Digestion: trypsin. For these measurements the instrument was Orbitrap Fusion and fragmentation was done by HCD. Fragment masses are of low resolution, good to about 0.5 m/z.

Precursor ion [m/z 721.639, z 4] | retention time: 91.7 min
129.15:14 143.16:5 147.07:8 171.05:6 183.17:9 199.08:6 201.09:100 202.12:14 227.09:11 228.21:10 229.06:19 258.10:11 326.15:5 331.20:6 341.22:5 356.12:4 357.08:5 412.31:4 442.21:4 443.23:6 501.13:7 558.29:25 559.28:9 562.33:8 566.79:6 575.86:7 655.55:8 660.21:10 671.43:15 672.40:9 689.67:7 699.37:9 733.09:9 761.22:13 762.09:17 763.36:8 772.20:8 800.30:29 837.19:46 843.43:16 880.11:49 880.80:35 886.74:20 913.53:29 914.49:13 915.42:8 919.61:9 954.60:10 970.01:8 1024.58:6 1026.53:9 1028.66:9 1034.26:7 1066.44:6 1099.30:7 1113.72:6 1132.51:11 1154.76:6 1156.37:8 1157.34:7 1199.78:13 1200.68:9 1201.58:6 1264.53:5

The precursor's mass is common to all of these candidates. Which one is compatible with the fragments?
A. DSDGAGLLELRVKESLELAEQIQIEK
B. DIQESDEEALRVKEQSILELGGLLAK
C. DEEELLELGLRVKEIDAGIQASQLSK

Answer: B (DIQESDEEALRVKEQSILELGGLLAK). Looking at matched b and y ions, we get 5 for A, 19 for B and 10 for C.

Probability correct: 99%
Peak annotations: 147.07 (y1), 201.09 (a2), 229.06 (b2), 331.20 (y3), 357.08 (b3), 558.29 (y6), 559.28 (y6 iso1), 660.21 (a6), 671.43 (y7), 837.19 (y23-18(3+)), 843.43 (y23(3+)), 880.11 (y24-18(3+) or y24-17(3+)), 913.53 (y9), 914.49 (y9 iso1), 970.01 (y18(2+)), 1026.53 (y10), 1113.72 (y11), 1156.37 (y21(2+)), 1199.78 (y22(2+))